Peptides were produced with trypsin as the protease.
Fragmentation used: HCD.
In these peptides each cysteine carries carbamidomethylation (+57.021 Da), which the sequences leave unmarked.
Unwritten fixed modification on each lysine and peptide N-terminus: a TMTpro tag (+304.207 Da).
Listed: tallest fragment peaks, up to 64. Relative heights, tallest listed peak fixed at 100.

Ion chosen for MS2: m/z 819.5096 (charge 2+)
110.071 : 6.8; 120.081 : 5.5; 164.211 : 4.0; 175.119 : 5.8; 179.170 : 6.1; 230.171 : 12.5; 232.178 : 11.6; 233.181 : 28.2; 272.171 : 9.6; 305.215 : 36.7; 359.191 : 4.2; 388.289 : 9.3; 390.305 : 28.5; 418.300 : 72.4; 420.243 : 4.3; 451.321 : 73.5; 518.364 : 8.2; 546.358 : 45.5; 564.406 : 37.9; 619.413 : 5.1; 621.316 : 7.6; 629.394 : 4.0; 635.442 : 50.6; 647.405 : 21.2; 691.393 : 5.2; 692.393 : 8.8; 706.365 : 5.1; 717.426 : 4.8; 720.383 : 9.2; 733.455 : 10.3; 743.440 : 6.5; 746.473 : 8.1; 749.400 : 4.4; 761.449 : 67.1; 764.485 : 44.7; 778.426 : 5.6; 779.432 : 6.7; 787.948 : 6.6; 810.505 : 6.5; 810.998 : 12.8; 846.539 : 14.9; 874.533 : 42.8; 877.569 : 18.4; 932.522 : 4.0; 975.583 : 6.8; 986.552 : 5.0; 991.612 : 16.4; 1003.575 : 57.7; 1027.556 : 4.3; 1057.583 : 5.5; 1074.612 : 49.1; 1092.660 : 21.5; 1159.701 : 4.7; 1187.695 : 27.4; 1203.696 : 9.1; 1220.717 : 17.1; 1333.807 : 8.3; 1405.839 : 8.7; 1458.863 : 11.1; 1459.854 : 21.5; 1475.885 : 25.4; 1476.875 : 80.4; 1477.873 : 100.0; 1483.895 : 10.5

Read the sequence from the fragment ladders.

Since the precursor at m/z 819.5096 has charge 2+, its neutral mass is 1637.005 Da.

y ladder, read from the C-terminal end, beginning with water plus a proton (19.018):
y1 451.321: +432.303 = K(+304.21)
y2 564.406: +113.085 = L/I
y3 635.442: +71.036 = A
y4 764.485: +129.043 = E
y5 877.569: +113.084 = L/I
y6 991.612: +114.043 = N
y7 1092.660: +101.048 = T
y8 1220.717: +128.057 = Q
What remains between the final y ion and the whole peptide (MH+)? 417.29 = L/I with the terminal +304.21

Starting from a proton (1.007), the b series reads from the N-terminus:
b1 418.300: +417.293 = L/I with the terminal +304.21
b2 546.358: +128.058 = Q
b3 647.405: +101.047 = T
b4 761.449: +114.044 = N
b5 874.533: +113.084 = L/I
b6 1003.575: +129.042 = E
b7 1074.612: +71.037 = A
b8 1187.695: +113.083 = L/I
End of the b ladder to MH+ - H2O: 432.31 = K(+304.21)

The spectrum is assigned to LQTNIEALK, calculated mass 1637.001 Da. Note that the steps do not separate L from I.

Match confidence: very strong
Peak annotations:
y1: 451.321
y2: 564.406
y3: 635.442
y4: 764.485
y5: 877.569
y6: 991.612
y7: 1092.660
y8: 1220.717
b1: 418.300
b2: 546.358
b3: 647.405
b4: 761.449
b5: 874.533
b6: 1003.575
b7: 1074.612
b8: 1187.695
y4-18: 746.473
y8-17: 1203.696
b3-18: 629.394
b4-18: 743.440
b6-17: 986.552
b7-17: 1057.583
a1: 390.305
a2: 518.364
a3: 619.413
a4: 733.455
a5: 846.539
a6: 975.583
a8: 1159.701
p-18^2+: 810.505
p-17^2+: 810.998
intact tag: 305.215